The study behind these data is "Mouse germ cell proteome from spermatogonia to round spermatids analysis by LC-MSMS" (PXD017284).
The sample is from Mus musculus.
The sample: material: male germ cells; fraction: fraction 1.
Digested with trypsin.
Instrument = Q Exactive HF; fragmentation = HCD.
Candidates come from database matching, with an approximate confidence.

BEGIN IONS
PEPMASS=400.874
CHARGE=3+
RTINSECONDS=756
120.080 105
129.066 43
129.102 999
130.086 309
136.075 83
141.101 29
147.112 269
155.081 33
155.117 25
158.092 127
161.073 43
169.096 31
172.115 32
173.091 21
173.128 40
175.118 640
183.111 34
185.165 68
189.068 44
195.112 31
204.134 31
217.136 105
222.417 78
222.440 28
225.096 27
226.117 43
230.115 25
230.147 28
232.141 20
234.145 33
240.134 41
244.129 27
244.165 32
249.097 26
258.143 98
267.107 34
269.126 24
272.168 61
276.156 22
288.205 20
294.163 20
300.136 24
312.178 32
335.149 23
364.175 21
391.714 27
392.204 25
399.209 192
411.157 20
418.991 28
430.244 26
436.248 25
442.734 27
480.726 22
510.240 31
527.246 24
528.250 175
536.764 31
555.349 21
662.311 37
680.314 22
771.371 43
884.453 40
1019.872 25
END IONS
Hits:
1. KGMLDKESHR | 99%
Modified residues: none
Elemental formula: C49H85N17O16S
Calculated mass: 1199.6081 Da
Intensity explained: 30%
Order taken from the database: G2-M3, D5-K6
Explained peaks:
mz,ion
175.118,y1+
399.209,y3+
528.250,y4+
158.092,y1-NH3+
771.371,y6+
884.453,y7+
312.178,y2+
536.764,y9++
169.096,b2-NH3+
510.240,y4-H2O+
442.734,y7++
430.244,b4+
300.136,b3-NH3+